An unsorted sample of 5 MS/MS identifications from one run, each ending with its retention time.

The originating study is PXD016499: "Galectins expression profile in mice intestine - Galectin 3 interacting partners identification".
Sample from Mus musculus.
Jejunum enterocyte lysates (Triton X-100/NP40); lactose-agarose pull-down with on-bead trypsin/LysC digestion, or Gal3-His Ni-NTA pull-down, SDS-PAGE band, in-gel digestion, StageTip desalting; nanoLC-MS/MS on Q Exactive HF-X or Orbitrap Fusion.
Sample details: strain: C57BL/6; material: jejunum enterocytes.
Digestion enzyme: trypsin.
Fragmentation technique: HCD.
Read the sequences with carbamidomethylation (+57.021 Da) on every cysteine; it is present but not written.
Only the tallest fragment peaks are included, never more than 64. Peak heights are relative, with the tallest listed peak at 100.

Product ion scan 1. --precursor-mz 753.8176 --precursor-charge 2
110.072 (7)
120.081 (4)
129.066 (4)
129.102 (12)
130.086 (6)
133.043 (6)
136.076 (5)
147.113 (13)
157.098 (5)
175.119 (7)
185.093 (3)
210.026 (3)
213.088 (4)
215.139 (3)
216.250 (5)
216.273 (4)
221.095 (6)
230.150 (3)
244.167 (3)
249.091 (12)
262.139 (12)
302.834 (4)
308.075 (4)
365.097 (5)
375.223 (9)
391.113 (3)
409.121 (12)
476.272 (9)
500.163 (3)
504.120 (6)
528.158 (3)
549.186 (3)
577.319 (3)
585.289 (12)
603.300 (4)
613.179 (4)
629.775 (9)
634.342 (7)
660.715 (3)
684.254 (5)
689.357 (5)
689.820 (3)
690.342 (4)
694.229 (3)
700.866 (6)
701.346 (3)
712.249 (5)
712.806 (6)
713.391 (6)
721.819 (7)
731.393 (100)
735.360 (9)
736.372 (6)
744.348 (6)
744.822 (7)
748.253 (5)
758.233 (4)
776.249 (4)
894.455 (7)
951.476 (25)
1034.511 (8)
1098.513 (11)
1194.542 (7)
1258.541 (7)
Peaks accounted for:
| m/z | ion |
|---|---|
| 129.102 | y1-H2O |
| 130.086 | y1-NH3 |
| 133.043 | immonium C(cam) |
| 136.076 | immonium Y |
| 147.113 | y1 |
| 185.093 | b2-CH4SO |
| 215.139 | internal TL |
| 221.095 | a2 |
| 249.091 | b2 |
| 262.139 | y2 |
| 308.075 | internal CM(+15.99) |
| 365.097 | internal CM(+15.99)G |
| 375.223 | y3 |
| 391.113 | b3-H2O |
| 409.121 | b3 |
| 476.272 | y4 |
| 528.158 | internal CM(+15.99)GY |
| 577.319 | y5 |
| 585.289 | internal PGTTLD |
| 613.179 | b5 |
| 629.775 | y11^2 |
| 634.342 | y6 |
| 713.391 | y7-H2O |
| 721.819 | p-CH4SO^2 |
| 731.393 | y7 |
| 758.233 | b6-H2O |
| 776.249 | b6 |
| 894.455 | y8 |
| 951.476 | y9 |
| 1034.511 | y10-CH4SO |
| 1098.513 | y10 |
| 1194.542 | y11-CH4SO |
| 1258.541 | y11 |
Shortlist:
1. M(+15.99)TCM(+15.99)GYPGTTLDK: 0.99
tR = 40.0 min

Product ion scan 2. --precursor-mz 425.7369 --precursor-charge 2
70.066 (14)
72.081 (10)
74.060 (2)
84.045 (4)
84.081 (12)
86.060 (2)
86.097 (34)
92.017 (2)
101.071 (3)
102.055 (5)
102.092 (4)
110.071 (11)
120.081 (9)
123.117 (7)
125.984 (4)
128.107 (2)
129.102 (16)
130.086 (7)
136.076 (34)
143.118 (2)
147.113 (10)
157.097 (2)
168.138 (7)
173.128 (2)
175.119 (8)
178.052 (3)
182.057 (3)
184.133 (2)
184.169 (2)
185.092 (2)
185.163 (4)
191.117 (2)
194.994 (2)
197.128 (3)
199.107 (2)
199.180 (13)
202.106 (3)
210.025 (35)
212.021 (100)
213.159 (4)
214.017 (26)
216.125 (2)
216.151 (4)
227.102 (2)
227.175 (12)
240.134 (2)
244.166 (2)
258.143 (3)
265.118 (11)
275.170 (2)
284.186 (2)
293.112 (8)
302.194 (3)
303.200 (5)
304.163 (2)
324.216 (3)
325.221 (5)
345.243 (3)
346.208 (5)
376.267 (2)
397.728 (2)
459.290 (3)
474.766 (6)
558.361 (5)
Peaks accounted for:
| m/z | ion |
|---|---|
| 72.081 | immonium V |
| 84.045 | immonium E-H2O |
| 84.081 | immonium K-NH3 |
| 86.097 | immonium L/I |
| 101.071 | immonium Q |
| 102.055 | immonium E |
| 129.102 | y1-H2O |
| 130.086 | y1-NH3 |
| 136.076 | immonium Y |
| 147.113 | y1 |
| 258.143 | y2-NH3 |
| 265.118 | a2 |
| 275.170 | y2 |
| 293.112 | b2 |
| 346.208 | y3 |
| 459.290 | y4 |
| 558.361 | y5 |
Shortlist:
1. YEVLAQK: 0.99
tR = 32.9 min

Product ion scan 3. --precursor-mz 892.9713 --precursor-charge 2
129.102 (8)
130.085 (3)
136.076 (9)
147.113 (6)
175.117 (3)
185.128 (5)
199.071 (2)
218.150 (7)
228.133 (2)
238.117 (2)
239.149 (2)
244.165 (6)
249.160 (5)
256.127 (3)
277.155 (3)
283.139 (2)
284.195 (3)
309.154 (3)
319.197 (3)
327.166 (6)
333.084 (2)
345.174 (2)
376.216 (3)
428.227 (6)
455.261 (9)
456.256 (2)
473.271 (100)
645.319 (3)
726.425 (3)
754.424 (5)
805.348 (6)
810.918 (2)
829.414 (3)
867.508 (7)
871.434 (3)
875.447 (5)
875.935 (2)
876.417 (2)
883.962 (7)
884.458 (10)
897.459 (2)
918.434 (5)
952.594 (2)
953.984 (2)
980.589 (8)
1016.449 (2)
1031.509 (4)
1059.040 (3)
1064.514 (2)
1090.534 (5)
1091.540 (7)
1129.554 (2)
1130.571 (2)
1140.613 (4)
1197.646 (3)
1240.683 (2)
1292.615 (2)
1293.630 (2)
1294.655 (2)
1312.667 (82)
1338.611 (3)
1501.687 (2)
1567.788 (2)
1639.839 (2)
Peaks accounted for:
| m/z | ion |
|---|---|
| 129.102 | y1-H2O |
| 130.085 | y1-NH3 |
| 147.113 | y1 |
| 218.150 | y2 |
| 228.133 | internal IN |
| 238.117 | internal PGT-H2O |
| 239.149 | b2-NH3 |
| 256.127 | internal PGT |
| 319.197 | y3 |
| 327.166 | internal PGTA |
| 333.084 | internal CGD |
| 376.216 | y4 |
| 428.227 | b4 |
| 455.261 | y5-H2O |
| 473.271 | y5 |
| 645.319 | y7 |
| 726.425 | a7 |
| 754.424 | b7 |
| 805.348 | y8 |
| 810.918 | b16-H2O^2 |
| 867.508 | b8 |
| 883.962 | p-H2O^2 |
| 884.458 | p-NH3^2 |
| 918.434 | y9 |
| 952.594 | a9 |
| 980.589 | b9 |
| 1031.509 | y10 |
| 1140.613 | b10 |
| 1197.646 | b11 |
| 1294.655 | b12-H2O |
| 1312.667 | b12 |
| 1567.788 | b15 |
Shortlist:
1. VRGDINVLLCGDPGTAK: 0.99
tR = 61.3 min

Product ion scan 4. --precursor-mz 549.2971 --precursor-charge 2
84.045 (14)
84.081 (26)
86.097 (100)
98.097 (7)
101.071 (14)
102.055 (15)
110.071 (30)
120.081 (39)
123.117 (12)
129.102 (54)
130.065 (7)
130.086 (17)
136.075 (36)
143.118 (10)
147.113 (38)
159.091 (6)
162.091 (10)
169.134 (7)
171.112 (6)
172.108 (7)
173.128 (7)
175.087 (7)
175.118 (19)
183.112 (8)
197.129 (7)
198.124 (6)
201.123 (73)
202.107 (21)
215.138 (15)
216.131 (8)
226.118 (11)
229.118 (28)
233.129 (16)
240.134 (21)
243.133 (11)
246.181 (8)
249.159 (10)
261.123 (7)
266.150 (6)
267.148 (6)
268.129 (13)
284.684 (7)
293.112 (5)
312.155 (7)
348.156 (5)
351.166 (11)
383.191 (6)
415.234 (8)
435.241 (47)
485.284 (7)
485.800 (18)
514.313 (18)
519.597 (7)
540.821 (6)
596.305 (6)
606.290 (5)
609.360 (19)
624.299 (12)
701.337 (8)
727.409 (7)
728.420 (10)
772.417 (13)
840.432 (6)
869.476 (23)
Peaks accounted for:
| m/z | ion |
|---|---|
| 84.045 | immonium E-H2O |
| 84.081 | immonium K-NH3 |
| 86.097 | immonium L/I |
| 102.055 | immonium E |
| 129.102 | y1-H2O |
| 130.086 | y1-NH3 |
| 136.075 | immonium Y |
| 147.113 | y1 |
| 201.123 | a2 |
| 229.118 | b2 |
| 246.181 | y2 |
| 348.156 | internal PYS |
| 435.241 | y7^2 |
| 609.360 | y5 |
| 624.299 | internal PYSYL |
| 772.417 | y6 |
| 869.476 | y7 |
Shortlist:
1. VEPYSYLVK: 0.99
tR = 62.4 min

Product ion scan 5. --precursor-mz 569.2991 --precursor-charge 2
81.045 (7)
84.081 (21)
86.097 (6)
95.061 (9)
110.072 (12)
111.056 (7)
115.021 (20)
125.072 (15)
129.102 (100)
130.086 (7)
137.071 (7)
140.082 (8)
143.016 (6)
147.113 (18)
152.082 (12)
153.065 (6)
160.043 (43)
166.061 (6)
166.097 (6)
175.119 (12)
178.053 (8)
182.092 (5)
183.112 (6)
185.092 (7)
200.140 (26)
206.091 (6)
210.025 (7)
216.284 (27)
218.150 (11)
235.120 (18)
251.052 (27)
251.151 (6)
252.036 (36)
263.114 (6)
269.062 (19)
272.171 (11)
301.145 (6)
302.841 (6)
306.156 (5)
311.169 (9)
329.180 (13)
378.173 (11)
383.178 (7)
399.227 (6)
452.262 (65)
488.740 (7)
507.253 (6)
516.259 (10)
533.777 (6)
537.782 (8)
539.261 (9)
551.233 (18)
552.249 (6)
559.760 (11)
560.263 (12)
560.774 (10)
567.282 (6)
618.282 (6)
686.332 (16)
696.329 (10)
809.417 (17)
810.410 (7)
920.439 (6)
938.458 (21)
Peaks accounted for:
| m/z | ion |
|---|---|
| 84.081 | immonium K-NH3 |
| 86.097 | immonium L/I |
| 110.072 | immonium H |
| 129.102 | y1-H2O |
| 130.086 | y1-NH3 |
| 147.113 | y1 |
| 183.112 | b2-NH3 |
| 200.140 | b2 |
| 218.150 | y2 |
| 306.156 | internal PHA |
| 311.169 | b3-H2O |
| 329.180 | b3 |
| 452.262 | y4 |
| 533.777 | y9^2 |
| 560.774 | p-NH3^2 |
| 567.282 | y5 |
| 686.332 | b6 |
| 696.329 | y6 |
| 809.417 | y7 |
| 920.439 | b8 |
| 938.458 | y8 |
Shortlist:
1. AKELEDPHAK: 0.99
tR = 16.6 min